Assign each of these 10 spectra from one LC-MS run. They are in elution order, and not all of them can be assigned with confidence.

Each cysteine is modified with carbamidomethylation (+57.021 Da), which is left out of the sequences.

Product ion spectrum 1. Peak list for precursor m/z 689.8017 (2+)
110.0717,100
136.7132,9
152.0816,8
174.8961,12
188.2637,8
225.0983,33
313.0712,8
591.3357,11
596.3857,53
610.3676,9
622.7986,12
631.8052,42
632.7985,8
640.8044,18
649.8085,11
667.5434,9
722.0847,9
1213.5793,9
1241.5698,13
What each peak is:
imm H: 110.0717
y5: 596.3857
b2: 225.0983
parent-H3PO4^2+: 640.8044
Peptide matches:
1. HSCSGSS(+79.97)PPRVK: 0.45
2. HSCS(+79.97)GSSPPRVK: 0.10
3. HSCSGS(+79.97)SPPRVK: 0.05
The site of the modification is ambiguous.

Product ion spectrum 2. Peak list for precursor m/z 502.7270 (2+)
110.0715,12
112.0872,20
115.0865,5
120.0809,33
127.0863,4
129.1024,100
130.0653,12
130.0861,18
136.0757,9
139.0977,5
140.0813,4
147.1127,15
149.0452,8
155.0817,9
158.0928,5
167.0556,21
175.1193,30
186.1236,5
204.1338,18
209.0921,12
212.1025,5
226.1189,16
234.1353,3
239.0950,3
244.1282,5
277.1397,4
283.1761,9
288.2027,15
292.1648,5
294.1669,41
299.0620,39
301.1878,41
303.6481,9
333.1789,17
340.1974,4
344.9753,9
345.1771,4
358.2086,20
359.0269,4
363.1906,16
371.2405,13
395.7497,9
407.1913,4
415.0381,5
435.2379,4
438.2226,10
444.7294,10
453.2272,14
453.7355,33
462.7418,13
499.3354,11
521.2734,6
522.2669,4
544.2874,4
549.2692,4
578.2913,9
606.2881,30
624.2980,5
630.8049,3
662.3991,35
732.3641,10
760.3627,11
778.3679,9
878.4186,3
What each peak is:
y1-H2O: 129.1024
b2: 294.1669
y3: 301.1878
parent-H3PO4^2+: 453.7355
b5-H3PO4: 606.2881
y4: 358.2086
imm R-NH3: 112.0872
y1-NH3: 130.0861
y2: 204.1338
b3-H3PO4: 363.1906
y1: 147.1127
imm H: 110.0715
b7-H3PO4: 760.3627
y3-H2O: 283.1761
b5-H3PO4^2+: 303.6481
int(GPG): 212.1025
y2-H2O: 186.1236
b4-H3PO4: 549.2692
y5: 544.2874
y4-H2O: 340.1974
b2-NH3: 277.1397
Peptide matches:
1. RHS(+79.97)WGPGK: 0.99

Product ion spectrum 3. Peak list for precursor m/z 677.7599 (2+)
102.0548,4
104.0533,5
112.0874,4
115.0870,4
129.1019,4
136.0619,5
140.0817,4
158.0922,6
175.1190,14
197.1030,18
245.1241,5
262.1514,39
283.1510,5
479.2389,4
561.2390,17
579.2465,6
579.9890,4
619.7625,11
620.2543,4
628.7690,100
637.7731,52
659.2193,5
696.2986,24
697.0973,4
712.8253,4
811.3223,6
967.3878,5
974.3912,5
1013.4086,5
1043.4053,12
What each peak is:
parent-H3PO4^2+: 628.7690
y2: 262.1514
y6: 696.2986
b2-NH3: 197.1030
b5-H3PO4: 561.2390
y1: 175.1190
y9-H3PO4: 1043.4053
y7: 811.3223
y1-NH3: 158.0922
y8: 974.3912
b3-H3PO4: 283.1510
imm M: 104.0533
y2-NH3: 245.1241
b5: 659.2193
imm R-NH3: 112.0874
imm E: 102.0548
Peptide matches:
1. GRS(+79.97)YDSSMESR: 0.99

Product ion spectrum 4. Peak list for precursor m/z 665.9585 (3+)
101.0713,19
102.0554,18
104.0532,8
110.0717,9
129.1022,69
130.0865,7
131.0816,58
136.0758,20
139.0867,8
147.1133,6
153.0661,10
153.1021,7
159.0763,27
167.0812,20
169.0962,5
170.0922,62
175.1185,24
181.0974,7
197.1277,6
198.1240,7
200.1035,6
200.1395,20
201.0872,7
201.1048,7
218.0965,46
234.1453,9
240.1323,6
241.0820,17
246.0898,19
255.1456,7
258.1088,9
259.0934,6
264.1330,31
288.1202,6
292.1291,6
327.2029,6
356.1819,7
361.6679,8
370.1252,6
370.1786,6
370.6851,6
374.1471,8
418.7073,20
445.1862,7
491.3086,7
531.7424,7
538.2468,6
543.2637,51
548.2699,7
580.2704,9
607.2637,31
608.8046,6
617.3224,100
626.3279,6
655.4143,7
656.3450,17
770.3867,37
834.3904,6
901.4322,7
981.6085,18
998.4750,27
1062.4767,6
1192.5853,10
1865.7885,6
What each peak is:
y5-CH4SO: 543.2637
a2: 218.0965
y7-CH4SO: 770.3867
y5: 607.2637
y9-CH4SO: 998.4750
y1: 175.1185
b8-H3PO4^2+: 418.7073
imm Q: 101.0713
b2: 246.0898
y6-CH4SO: 656.3450
y11-CH4SO: 1192.5853
y10^2+: 580.2704
imm M: 104.0532
b3: 374.1471
y10-CH4SO^2+: 548.2699
y8-CH4SO: 901.4322
y9^2+: 531.7424
b4: 445.1862
b7-H3PO4^2+: 370.1786
y7: 834.3904
y9: 1062.4767
Peptide matches:
1. NMQAKS(+79.97)PPPMNLGM(+15.99)NNR: 0.99

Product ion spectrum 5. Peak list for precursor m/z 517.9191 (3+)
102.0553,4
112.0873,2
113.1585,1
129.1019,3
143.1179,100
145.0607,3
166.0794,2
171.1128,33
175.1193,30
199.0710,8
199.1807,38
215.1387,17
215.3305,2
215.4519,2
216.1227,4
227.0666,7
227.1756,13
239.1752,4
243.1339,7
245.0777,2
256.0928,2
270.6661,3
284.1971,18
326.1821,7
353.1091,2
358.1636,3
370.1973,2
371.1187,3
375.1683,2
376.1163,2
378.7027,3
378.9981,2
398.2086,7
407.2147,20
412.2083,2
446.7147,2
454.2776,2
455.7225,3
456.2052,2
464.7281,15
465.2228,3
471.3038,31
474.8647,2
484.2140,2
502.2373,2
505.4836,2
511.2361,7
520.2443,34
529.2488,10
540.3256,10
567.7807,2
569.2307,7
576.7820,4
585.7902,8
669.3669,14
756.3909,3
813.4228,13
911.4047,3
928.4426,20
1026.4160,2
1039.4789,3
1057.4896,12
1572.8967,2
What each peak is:
a2: 143.1179
int(IL-CO): 199.1807
b2: 171.1128
y4: 471.3038
y1: 175.1193
y9-H3PO4: 928.4426
y8-H3PO4^2+: 407.2147
b3: 284.1971
int(LE-CO): 215.1387
y9-H3PO4^2+: 464.7281
y6-H3PO4: 669.3669
y8-H3PO4: 813.4228
int(IL): 227.1756
y10-H3PO4: 1057.4896
y10-H3PO4^2+: 529.2488
y5-H3PO4: 540.3256
y11-H3PO4^2+: 585.7902
int(ED-H2O): 227.0666
int(LE): 243.1339
y10-H2O^2+: 569.2307
imm E: 102.0553
y7-H3PO4^2+: 378.7027
int(LED): 358.1636
y5-H3PO4^2+: 270.6661
y8: 911.4047
int(GS): 145.0607
y8^2+: 456.2052
y4-NH3: 454.2776
int(ED): 245.0777
imm R-NH3: 112.0873
y6-H2O^2+: 375.1683
Peptide matches:
1. GILLEDGSES(+79.97)PAKR: 0.99

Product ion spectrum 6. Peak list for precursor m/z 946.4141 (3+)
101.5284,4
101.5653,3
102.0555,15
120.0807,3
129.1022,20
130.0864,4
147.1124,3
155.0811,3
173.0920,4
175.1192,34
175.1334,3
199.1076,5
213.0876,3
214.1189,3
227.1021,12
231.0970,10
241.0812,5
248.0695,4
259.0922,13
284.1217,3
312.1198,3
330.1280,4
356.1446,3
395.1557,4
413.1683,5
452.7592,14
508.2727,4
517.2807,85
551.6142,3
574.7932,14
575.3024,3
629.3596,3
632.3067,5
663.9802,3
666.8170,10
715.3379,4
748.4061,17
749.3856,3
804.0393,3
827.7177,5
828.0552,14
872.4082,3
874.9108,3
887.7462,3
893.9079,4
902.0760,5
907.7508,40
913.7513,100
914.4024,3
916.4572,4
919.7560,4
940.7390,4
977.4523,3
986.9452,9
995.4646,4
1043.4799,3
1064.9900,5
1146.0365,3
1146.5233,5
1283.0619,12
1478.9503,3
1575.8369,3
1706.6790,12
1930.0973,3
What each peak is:
parent-H3PO4^3+: 913.7513
y9^2+: 517.2807
y1: 175.1192
y7: 748.4061
a1: 102.0555
y8^2+: 452.7592
y10^2+: 574.7932
b2: 259.0922
b15-H3PO4: 1706.6790
b23-H3PO4^2+: 1283.0619
a2: 231.0970
y12-H3PO4^2+: 666.8170
y11^2+: 632.3067
b4-H2O: 413.1683
b2-H2O: 241.0812
parent-NH3^3+: 940.7390
int(AT): 173.0920
y9-H2O^2+: 508.2727
y17-H3PO4^2+: 995.4646
b3: 330.1280
b3-H2O: 312.1198
imm F: 120.0807
int(AT-H2O): 155.0811
Peptide matches:
1. EEATYGVWAERDS(+79.97)DDERPSFGGKR: 0.90

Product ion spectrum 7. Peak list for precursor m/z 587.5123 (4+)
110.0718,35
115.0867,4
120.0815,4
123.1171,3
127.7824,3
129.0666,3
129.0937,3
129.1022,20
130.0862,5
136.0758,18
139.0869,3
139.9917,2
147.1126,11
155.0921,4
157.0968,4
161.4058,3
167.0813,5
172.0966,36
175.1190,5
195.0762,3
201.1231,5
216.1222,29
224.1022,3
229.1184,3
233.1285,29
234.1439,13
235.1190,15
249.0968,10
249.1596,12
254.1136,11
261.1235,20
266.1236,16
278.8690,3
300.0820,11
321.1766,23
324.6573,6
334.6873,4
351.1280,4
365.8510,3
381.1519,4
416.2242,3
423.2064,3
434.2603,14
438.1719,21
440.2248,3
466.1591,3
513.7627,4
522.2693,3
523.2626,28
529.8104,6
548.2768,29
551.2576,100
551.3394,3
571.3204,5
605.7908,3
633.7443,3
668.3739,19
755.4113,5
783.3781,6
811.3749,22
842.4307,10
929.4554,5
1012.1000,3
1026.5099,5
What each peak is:
b5: 551.2576
imm H: 110.0718
int(PY-CO): 233.1285
y11-H3PO4^2+: 548.2768
a5: 523.2626
y3: 321.1766
b7: 811.3749
b4: 438.1719
y1-H2O: 129.1022
int(PY): 261.1235
y6: 668.3739
imm Y: 136.0758
b2: 266.1236
int(PH): 235.1190
y4: 434.2603
y2: 234.1439
y1: 147.1126
y8: 842.4307
b2-NH3: 249.0968
b6^2+: 324.6573
a7: 783.3781
y5: 571.3204
int(LS): 201.1231
y10: 1026.5099
y9: 929.4554
y7: 755.4113
y1-NH3: 130.0862
y10^2+: 513.7627
b3: 381.1519
y6^2+: 334.6873
int(ID): 229.1184
int(PHLSS): 522.2693
y12-H3PO4^2+: 605.7908
Peptide matches:
1. HQDGLPYIDDS(+79.97)PSSSPHLSSK: 0.99

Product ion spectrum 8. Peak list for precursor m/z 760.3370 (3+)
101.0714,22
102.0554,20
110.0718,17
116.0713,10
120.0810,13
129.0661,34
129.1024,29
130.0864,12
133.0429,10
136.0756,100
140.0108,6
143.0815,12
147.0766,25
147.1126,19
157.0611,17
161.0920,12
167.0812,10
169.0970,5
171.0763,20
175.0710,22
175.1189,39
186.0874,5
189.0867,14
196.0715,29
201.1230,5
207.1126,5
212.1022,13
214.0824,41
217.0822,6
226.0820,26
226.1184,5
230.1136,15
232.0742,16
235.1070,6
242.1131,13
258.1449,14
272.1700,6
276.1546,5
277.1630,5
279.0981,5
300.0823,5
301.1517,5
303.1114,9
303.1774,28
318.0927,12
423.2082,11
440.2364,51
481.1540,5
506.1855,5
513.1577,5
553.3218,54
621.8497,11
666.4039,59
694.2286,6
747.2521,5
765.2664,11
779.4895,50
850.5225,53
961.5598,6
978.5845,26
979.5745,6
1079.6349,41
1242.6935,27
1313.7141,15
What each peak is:
imm Y: 136.0756
y5: 666.4039
y4: 553.3218
y7: 850.5225
y3: 440.2364
y6: 779.4895
y9: 1079.6349
y1: 175.1189
y2: 303.1774
y10: 1242.6935
y8: 978.5845
a2: 147.0766
b2: 175.0710
imm Q: 101.0714
b2-H2O: 157.0611
imm H: 110.0718
int(TQ): 230.1136
int(TQ-H2O): 212.1022
int(SDD): 318.0927
y3-NH3: 423.2082
y10^2+: 621.8497
int(YA): 235.1070
y8-NH3: 961.5598
y4^2+: 277.1630
int(DY): 279.0981
int(YA-CO): 207.1126
int(SDD-H2O): 300.0823
int(TQA): 301.1517
int(SDDY): 481.1540
Peptide matches:
1. SSSS(+79.97)GSDDYAYTQALLLHQR: 0.35
2. SSSSGS(+79.97)DDYAYTQALLLHQR: 0.30
3. SSS(+79.97)SGSDDYAYTQALLLHQR: 0.25
4. SS(+79.97)SSGSDDYAYTQALLLHQR: 0.05
The site of the modification is ambiguous.

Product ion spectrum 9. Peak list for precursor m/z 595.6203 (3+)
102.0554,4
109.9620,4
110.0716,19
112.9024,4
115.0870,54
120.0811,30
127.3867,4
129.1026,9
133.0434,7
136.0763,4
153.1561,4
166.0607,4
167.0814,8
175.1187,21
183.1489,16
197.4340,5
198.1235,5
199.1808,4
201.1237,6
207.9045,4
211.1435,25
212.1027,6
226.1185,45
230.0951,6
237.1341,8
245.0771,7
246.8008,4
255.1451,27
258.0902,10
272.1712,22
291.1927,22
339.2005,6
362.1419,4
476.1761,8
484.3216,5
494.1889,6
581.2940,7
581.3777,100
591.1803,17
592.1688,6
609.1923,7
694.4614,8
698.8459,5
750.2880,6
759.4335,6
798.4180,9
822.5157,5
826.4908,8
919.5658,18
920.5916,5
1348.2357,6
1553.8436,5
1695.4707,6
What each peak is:
y5: 581.3777
int(PQ): 226.1185
y2-NH3: 255.1451
int(LP): 211.1435
y2: 272.1712
y5^2+: 291.1927
y1: 175.1187
y8: 919.5658
b5-H2O: 591.1803
int(LP-CO): 183.1489
int(PC): 258.0902
y6: 694.4614
imm C(cam): 133.0434
b5: 609.1923
b2-H2O: 212.1027
int(PQL): 339.2005
int(PC-CO): 230.0951
b5-NH3: 592.1688
int(PQ-CO): 198.1235
y7: 822.5157
y4: 484.3216
Peptide matches:
1. QTS(+79.97)PDPCPQLPLVPR: 0.75
2. QT(+79.97)SPDPCPQLPLVPR: 0.20
The site of the modification is ambiguous.

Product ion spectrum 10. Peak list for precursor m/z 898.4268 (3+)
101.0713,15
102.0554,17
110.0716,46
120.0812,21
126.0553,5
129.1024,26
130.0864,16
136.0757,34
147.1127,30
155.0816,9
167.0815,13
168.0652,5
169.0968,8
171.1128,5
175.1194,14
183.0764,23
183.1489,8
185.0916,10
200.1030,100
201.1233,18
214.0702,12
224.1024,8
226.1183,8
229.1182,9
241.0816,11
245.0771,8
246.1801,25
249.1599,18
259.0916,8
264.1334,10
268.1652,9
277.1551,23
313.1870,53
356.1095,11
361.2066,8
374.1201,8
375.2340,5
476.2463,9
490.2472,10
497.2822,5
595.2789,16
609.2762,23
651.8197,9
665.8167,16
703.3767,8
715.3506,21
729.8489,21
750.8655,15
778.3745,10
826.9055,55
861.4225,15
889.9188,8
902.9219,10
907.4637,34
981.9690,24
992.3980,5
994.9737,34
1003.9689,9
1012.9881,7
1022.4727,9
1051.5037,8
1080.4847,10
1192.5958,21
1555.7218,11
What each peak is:
b2: 200.1030
y15^2+: 826.9055
b3: 313.1870
imm H: 110.0716
y8: 907.4637
imm Y: 136.0757
int(LY): 277.1551
b2-NH3: 183.0764
imm F: 120.0812
y11: 1192.5958
y13^2+: 729.8489
int(LS): 201.1233
int(LY-CO): 249.1599
imm E: 102.0554
y16-H3PO4^2+: 861.4225
imm Q: 101.0713
y1: 175.1194
int(PS-H2O): 167.0815
y14^2+: 778.3745
int(PS): 185.0916
y19-H3PO4^2+: 1003.9689
int(LD): 229.1182
b4: 476.2463
y6: 703.3767
y3: 375.2340
int(GL): 171.1128
Peptide matches:
1. AQLYLPSTS(+79.97)PPHEGLDGFAQELSR: 0.90
2. AQLYLPS(+79.97)TSPPHEGLDGFAQELSR: 0.05
The site of the modification is ambiguous.

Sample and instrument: Species of origin: Homo sapiens. Conditions of this sample: health: multiple myeloma; strain: MM.1S; extract: phosphopeptide enrichment (Fe3+-IMAC). Protease for the digest: trypsin. Measured on Q Exactive Plus (HCD).